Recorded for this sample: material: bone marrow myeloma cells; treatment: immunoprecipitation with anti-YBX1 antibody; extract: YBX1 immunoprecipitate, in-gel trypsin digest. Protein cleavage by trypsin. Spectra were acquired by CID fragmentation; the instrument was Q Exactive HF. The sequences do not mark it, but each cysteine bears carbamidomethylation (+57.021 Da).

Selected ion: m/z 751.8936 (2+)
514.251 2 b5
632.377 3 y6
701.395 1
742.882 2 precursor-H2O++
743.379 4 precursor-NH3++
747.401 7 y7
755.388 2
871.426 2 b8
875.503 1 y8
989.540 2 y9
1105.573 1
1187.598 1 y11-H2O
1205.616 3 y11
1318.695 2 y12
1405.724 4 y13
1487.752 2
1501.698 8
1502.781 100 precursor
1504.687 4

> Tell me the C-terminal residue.
Arginine, written R.

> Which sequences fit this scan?
PSITDNKDGTVTVR (99%)

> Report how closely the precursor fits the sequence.
Referenced to the computed m/z of 751.8941, the error is -0.7 ppm.

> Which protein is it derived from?
Filamin-A (Flna, Q8BTM8), residues 1818 to 1831.